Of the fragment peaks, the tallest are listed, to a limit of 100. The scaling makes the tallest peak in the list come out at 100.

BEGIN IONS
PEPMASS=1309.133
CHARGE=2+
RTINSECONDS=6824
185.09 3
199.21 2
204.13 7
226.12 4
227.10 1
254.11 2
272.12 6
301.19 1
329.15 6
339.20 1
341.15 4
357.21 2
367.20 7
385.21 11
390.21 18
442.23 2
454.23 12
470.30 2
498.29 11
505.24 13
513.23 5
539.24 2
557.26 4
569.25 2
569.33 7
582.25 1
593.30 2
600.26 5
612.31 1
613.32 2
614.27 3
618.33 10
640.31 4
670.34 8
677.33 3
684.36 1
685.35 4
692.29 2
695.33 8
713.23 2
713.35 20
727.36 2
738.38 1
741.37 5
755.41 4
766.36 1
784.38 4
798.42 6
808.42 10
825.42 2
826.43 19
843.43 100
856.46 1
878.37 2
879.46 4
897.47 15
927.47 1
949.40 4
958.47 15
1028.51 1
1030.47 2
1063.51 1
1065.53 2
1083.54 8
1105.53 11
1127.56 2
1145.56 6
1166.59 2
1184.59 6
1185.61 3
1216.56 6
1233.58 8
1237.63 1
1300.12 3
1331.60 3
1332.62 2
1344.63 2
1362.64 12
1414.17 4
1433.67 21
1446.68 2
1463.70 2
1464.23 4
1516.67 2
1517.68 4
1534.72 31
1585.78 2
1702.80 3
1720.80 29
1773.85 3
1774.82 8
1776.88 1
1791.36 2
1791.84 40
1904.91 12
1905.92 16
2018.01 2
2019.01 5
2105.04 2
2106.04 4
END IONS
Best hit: GVGDPSSLIAWTAEQFDPQLDWGK
Est. probability: 0.98
Mods: none
Molecular formula: C119H173N29O38
Backbone bonds with an ion: 17 of 23
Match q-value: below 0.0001
Taxon: Paracoccus denitrificans
Order not fixed by the main ion series: G1-D4, P5-S6, P18-Q19, G23-K24
Assignments:
843.43,y7
1791.84,y15
1534.72,y13
1720.80,y14
1433.67,y12
713.35,b8
826.43,b9
390.21,y3
1905.92,y16 M+1
958.47,y8
897.47,b10
505.24,y4
454.23,DPQL internal
1904.91,y16
1362.64,y11
498.29,PSSLI internal
385.21,PSSL internal
1105.53,y9
808.42,b9-H2O
618.33,y5
1233.58,y10
695.33,b8-H2O
1774.82,b17
1083.54,b11
569.33,PSSLIA internal
204.13,y2
329.15,b4
1216.56,y10-NH3
1184.59,b12
272.12,VGD internal
600.26,b7
513.23,b6
2019.01,y17 M+1
879.46,b10-H2O
640.31,PQLDW internal
685.35,a8
226.12,PQ internal
341.15,DPQ internal
1517.68,y13-NH3
2106.04,y18 M+1
1702.80,y14-H2O
185.09,PS internal
1300.12,parent-H2O++
1773.85,y15-H2O
1166.59,b12-H2O
2018.01,y17
825.42,y7-H2O
2105.04,y18
1065.53,b11-H2O
1344.63,y11-H2O
1237.63,b13-H2O
339.20,PQL internal
582.25,b7-H2O

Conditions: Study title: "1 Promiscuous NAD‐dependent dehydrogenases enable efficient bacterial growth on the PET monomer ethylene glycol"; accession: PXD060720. The sample was obtained from Paracoccus denitrificans SD1. Sample conditions: material: cells. Protein digestion was performed with trypsin. Setup: Orbitrap Exploris 480, HCD.